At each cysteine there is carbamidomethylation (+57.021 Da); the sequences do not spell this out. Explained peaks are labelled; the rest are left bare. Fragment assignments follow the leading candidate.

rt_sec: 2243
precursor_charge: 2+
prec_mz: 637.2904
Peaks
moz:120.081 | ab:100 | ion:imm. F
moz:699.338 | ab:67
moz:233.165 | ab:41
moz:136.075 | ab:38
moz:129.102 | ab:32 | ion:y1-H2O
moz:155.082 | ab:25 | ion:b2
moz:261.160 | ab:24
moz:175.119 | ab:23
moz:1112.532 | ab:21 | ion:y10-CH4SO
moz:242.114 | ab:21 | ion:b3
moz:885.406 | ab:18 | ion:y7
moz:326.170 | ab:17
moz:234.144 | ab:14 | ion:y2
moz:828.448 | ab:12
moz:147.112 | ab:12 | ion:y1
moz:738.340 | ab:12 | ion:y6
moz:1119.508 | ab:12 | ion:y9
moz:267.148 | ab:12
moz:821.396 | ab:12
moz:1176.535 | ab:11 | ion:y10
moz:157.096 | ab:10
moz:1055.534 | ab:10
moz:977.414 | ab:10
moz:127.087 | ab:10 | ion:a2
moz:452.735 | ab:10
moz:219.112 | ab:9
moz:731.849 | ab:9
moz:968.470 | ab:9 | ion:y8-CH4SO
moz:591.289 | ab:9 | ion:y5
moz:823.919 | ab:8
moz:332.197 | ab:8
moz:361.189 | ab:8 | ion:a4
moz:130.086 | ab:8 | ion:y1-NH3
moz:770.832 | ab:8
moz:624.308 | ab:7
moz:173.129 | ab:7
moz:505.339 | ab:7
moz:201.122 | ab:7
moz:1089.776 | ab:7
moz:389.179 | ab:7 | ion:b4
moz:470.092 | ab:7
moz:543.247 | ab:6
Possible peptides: {"PGSFFM(ox)EDLSK": "confident"}
Modified residues: oxidation on M6
Calculated monoisotopic mass: 1272.5696 Da
Backbone bonds with an ion: 8 of 10
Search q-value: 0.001
From protein: Salicylic acid-binding 2 (OLEA9_A038228, A0A8S0U4K2)
Protein positions: 180-190
Organism: Olea europaea
Precursor neutral mass: 1272.566 Da

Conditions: Taxonomy: Olea europaea subsp. europaea. Sample conditions: strain: cultivar Galega vulgar, embryogenic line; material: conditioned culture medium (secretome). Protease: trypsin. Instrument used: Orbitrap Exploris 240.